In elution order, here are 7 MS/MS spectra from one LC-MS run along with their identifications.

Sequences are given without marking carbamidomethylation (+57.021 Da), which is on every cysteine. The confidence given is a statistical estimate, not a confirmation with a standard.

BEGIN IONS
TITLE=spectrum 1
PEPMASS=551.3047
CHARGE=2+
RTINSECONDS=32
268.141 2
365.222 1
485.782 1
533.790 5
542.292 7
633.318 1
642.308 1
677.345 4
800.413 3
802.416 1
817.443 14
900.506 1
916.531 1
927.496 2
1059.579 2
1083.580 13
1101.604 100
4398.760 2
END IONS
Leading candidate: QRPGTHHLR
How sure: very likely
Mass error: -0.3 ppm; Intensity explained: 81%; Order not shown by the fragments: Q1-R2, P3-H6, H7-L8
Peak assignments: {"817.443": "y7", "677.345": "b6", "927.496": "b8", "800.413": "y7-17", "268.141": "b2-17", "542.292": "precursor-18(2+)", "1101.604": "precursor"}

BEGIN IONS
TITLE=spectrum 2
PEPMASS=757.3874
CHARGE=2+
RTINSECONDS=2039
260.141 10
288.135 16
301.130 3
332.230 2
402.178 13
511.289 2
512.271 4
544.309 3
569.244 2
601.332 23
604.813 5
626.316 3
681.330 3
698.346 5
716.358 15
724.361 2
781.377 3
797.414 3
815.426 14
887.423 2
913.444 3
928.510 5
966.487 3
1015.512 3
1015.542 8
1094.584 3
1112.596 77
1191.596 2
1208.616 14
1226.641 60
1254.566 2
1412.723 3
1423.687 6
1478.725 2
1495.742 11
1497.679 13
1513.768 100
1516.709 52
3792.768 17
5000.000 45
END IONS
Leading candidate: TWNPSLVDGPDGKK
How sure: near certain
Mass error: +2.0 ppm; Intensity explained: 67%; Order not shown by the fragments: P10-D11, G12-K14
Peak assignments: {"332.230": "y3", "544.309": "y5", "601.332": "y6", "716.358": "y7", "815.426": "y8", "928.510": "y9", "1015.542": "y10", "1112.596": "y11", "1226.641": "y12", "1412.723": "y13", "288.135": "b2", "402.178": "b3", "913.444": "b8", "698.346": "y7-18", "797.414": "y8-18", "1094.584": "y11-18", "604.813": "y12-18(2+)", "681.330": "b6-18", "260.141": "a2", "1513.768": "precursor", "301.130": "internal WN", "512.271": "internal PSLVD"}

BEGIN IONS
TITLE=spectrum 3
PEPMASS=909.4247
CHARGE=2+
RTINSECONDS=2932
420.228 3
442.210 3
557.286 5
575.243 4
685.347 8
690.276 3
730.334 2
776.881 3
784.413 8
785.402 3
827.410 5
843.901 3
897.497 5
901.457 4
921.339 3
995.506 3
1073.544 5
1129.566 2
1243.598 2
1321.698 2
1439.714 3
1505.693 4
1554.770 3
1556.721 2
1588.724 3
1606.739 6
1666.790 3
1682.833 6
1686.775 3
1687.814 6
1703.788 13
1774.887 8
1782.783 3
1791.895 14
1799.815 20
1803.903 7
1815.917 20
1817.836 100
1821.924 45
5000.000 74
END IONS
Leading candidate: NPTFDDCAIVQHICK
How sure: near certain
Mass error: +6.2 ppm; Intensity explained: 41%; Order not shown by the fragments: F4-D5, C7-A8, I13-K15
Peak assignments: {"420.228": "y3", "557.286": "y4", "685.347": "y5", "784.413": "y6", "897.497": "y7", "1243.598": "y10", "1505.693": "y12", "1606.739": "y13", "1703.788": "y14", "575.243": "b5", "690.276": "b6", "921.339": "b8", "1588.724": "y13-18", "1686.775": "y14-17", "442.210": "b4-18", "1817.836": "precursor"}

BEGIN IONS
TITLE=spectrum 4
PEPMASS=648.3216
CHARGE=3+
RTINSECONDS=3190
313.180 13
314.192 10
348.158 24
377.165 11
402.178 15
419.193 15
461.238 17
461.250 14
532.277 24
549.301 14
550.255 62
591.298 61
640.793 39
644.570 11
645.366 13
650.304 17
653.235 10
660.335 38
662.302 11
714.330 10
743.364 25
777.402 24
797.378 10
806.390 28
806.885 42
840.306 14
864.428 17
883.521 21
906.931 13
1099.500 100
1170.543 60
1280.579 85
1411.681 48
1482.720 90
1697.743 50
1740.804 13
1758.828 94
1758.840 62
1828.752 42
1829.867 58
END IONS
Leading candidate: IAFEALQAPACHENMIK
How sure: near certain
Mass error: -0.6 ppm; Intensity explained: 63%; Order not shown by the fragments: P9-K17
Peak assignments: {"1099.500": "y9", "550.255": "y9(2+)", "1170.543": "y10", "1411.681": "y12", "1482.720": "y13", "806.390": "y14(2+)", "1758.828": "y15", "1829.867": "y16", "461.238": "b4", "532.277": "b5", "645.366": "b6", "1280.579": "y11-18", "640.793": "y11-18(2+)", "797.378": "y14-18(2+)", "1740.804": "y15-18", "906.931": "y16-17(2+)", "348.158": "internal AFE", "419.193": "internal AFEA", "806.885": "y14(2+) iso1"}
Another precursor seems to contribute: LMEMHGESYSSVTVDEK, 3+, precursor 647.95. Ions: y5 591.298, y7 777.402, y8 864.428, y15 1697.743

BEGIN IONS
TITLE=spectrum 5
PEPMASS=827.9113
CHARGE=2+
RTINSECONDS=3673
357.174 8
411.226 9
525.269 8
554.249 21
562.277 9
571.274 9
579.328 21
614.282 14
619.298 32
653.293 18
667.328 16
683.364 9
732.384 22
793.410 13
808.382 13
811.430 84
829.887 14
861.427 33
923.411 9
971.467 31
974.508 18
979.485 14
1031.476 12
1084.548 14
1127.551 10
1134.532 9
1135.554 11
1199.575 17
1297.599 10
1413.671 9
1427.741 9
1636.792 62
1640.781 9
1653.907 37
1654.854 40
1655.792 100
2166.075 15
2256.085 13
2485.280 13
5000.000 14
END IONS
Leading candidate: QLDVDICPPNLDQK
How sure: very likely
Mass error: +2.9 ppm; Intensity explained: 26%; Order not shown by the fragments: Q1-L2, P8-K14
Peak assignments: {"811.430": "y7", "971.467": "y8", "1084.548": "y9", "1199.575": "y10", "1413.671": "y12", "357.174": "b3", "571.274": "b5", "554.249": "b5-17", "667.328": "b6-17", "1134.532": "b10-18"}

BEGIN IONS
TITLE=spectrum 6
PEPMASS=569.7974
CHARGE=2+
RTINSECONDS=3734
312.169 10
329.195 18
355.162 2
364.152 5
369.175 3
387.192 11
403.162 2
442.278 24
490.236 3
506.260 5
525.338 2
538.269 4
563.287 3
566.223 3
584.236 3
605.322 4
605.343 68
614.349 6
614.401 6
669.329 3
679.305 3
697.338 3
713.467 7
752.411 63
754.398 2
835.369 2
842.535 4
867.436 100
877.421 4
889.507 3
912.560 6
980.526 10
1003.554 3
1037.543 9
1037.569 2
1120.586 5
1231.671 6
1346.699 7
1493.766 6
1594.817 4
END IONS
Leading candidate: TGIDFYIPGR
How sure: near certain
Mass error: -1.4 ppm; Intensity explained: 73%; Order not shown by the fragments: P8-R10
Peak assignments: {"329.195": "y3", "442.278": "y4", "605.343": "y5", "752.411": "y6", "867.436": "y7", "980.526": "y8", "1037.543": "y9", "387.192": "b4", "312.169": "y3-17", "369.175": "b4-18", "679.305": "b6-18"}
Another precursor seems to contribute: LLAQVIIGGVR, 2+, precursor 569.87. Ions: b5 525.338, y6 614.401, y7 713.467, y9 912.560

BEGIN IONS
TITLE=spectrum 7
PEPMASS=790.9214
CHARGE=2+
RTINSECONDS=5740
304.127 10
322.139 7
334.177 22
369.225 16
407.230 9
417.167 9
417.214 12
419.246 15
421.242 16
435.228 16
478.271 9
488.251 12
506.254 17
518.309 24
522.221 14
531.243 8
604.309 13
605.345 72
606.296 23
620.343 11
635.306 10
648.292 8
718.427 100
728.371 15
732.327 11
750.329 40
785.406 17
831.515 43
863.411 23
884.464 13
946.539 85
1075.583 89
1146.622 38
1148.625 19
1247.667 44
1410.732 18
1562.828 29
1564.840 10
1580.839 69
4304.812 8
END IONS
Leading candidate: LGYTAEDILSVIMR
How sure: near certain
Mass error: +0.2 ppm; Intensity explained: 77%; Order not shown by the fragments: L1-G2, I12-R14
Peak assignments: {"419.246": "y3", "518.309": "y4", "605.345": "y5", "718.427": "y6", "831.515": "y7", "946.539": "y8", "1075.583": "y9", "1146.622": "y10", "1247.667": "y11", "1410.732": "y12", "334.177": "b3", "435.228": "b4", "506.254": "b5", "635.306": "b6", "750.329": "b7", "863.411": "b8", "417.214": "b4-18", "488.251": "b5-18", "732.327": "b7-18", "407.230": "a4", "1580.839": "precursor", "304.127": "internal GYT-18", "322.139": "internal GYT"}

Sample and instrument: The sample analysed here came from Adineta vaga. Experimental condition: material: whole animal soluble protein extract. Peptides were produced with trypsin as the protease. The measurements were made on timsTOF Pro.